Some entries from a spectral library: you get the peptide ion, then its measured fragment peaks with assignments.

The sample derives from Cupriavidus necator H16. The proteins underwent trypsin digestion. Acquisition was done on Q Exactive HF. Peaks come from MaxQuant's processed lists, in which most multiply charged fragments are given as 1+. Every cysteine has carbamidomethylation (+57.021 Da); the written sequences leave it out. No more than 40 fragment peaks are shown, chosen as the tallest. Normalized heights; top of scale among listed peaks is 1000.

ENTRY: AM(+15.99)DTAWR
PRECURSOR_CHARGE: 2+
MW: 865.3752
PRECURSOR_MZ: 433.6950
mass/charge | rel_int | ion
102.056 | 33 | 
105.851 | 19 | 
110.072 | 20 | 
115.087 | 27 | 
116.071 | 22 | 
120.081 | 76 | 
126.056 | 26 | 
127.087 | 173 | 
129.103 | 98 | 
130.087 | 31 | 
134.341 | 18 | 
136.077 | 67 | 
138.055 | 1000 | 
141.103 | 46 | 
154.050 | 22 | 
155.082 | 214 | b2-64
157.134 | 20 | 
158.093 | 64 | y1-17
159.092 | 120 | W immonium
169.098 | 19 | 
172.108 | 19 | 
175.120 | 217 | y1
183.151 | 25 | 
184.487 | 17 | 
189.087 | 23 | 
199.072 | 58 | 
202.054 | 122 | 
217.084 | 29 | 
219.080 | 80 | b2
270.108 | 50 | b3-64
298.047 | 18 | 
304.166 | 20 | 
344.173 | 56 | y2-17
361.199 | 36 | y2
533.283 | 196 | y4
630.308 | 39 | 
648.311 | 280 | y5
731.336 | 23 | 
Confidence: 0.98

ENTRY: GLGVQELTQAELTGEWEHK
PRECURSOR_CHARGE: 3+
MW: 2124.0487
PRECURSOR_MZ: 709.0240
mass/charge | rel_int | ion
101.072 | 374 | Q immonium
102.055 | 132 | E immonium
110.071 | 188 | H immonium
119.082 | 99 | 
128.106 | 73 | 
129.102 | 900 | y1-18
130.086 | 130 | y1-17
143.118 | 1000 | a2
147.113 | 159 | y1
157.097 | 160 | int(GV)
171.113 | 432 | b2
173.129 | 702 | 
183.113 | 62 | 
187.145 | 62 | int(LT-28)
197.128 | 71 | int(LT-18)
201.123 | 147 | 
210.389 | 76 | 
210.414 | 205 | 
215.139 | 136 | int(LT)
228.134 | 470 | b3
230.113 | 232 | int(TQ)
240.098 | 75 | int(QE-18)
249.093 | 102 | 
258.109 | 190 | int(QE)
262.140 | 131 | 
266.160 | 79 | y2-18
284.172 | 266 | y2
289.096 | 95 | 
299.209 | 185 | a4
311.172 | 69 | 
327.201 | 65 | b4
395.203 | 61 | y3-18
579.311 | 109 | 
599.292 | 94 | y4
785.360 | 190 | y6
886.398 | 320 | y7
902.474 | 174 | 
999.481 | 150 | y8
1128.519 | 90 | y9
1199.558 | 174 | y10
Confidence: 0.99

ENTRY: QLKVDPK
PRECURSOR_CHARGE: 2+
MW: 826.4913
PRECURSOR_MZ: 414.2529
mass/charge | rel_int | ion
101.072 | 22 | a1
101.108 | 84 | K immonium
116.071 | 27 | 
129.066 | 15 | 
129.102 | 764 | y1-18
130.086 | 166 | y1-17
139.086 | 15 | 
147.113 | 419 | y1
169.134 | 14 | 
196.145 | 163 | 
197.128 | 62 | 
199.108 | 76 | 
209.129 | 49 | 
210.160 | 38 | 
211.950 | 29 | 
211.973 | 23 | 
214.155 | 88 | a2
224.139 | 111 | b2-18
226.155 | 192 | b4-18^2
227.138 | 26 | y2-17
233.937 | 14 | 
242.150 | 30 | b2
242.186 | 17 | int(LK)
244.166 | 1000 | y2
325.187 | 23 | 
343.199 | 104 | int(KVD)
352.234 | 45 | b3-18
353.219 | 18 | b3-17
424.292 | 22 | 
433.292 | 44 | 
434.276 | 59 | 
451.305 | 20 | b4-18
452.287 | 38 | b4-17
464.918 | 14 | 
468.244 | 41 | 
484.274 | 19 | 
566.330 | 128 | b5-18
567.318 | 187 | b5-17
584.340 | 68 | b5
859.720 | 14 | 
Confidence: 0.90